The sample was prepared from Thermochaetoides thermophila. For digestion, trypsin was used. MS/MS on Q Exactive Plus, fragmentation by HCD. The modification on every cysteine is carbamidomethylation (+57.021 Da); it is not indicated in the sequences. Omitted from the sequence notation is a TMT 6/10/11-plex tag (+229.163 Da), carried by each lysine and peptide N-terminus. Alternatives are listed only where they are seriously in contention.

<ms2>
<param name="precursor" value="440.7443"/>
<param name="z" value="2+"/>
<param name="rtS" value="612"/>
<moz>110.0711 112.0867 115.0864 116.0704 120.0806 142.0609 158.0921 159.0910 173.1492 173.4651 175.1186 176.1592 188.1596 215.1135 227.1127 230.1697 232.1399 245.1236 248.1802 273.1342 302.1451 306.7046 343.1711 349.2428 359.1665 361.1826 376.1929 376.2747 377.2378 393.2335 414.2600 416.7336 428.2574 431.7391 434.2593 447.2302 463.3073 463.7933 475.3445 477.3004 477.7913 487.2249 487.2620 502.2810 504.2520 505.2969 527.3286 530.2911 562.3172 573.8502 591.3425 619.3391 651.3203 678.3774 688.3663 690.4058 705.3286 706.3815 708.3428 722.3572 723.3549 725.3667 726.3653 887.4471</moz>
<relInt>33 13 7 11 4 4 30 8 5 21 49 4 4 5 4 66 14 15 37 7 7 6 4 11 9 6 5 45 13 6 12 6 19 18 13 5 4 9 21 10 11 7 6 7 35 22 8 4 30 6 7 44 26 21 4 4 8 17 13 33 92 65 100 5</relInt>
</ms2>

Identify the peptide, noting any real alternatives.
{"FGAGGSR": "99%"}

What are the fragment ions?
y1 at 175.1186; y4 at 376.1929; y5 at 447.2302; y6 at 504.2520; b1 at 377.2378; b2 at 434.2593; b3 at 505.2969; b4 at 562.3172; b5 at 619.3391; y1-NH3 at 158.0921; y2-NH3 at 245.1236; y3-NH3 at 302.1451; y4-NH3 at 359.1665; y5-H2O++ at 215.1135; y6-NH3 at 487.2249; b6-H2O at 688.3663; a1 at 349.2428; a3 at 477.3004; a5 at 591.3425; precursor-H2O++ at 431.7391; immonium R-NH3 at 112.0867; immonium F at 120.0806; intact tag at 230.1697

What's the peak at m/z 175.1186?
The ion at m/z 175.1186 is y1, corresponding to the last residue (R), charge 1+.

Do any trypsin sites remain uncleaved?
No site was missed.

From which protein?
GYF domain-containing protein (CTHT_0064880, G0SG34, Chaetomium thermophilum), residues 353 to 359.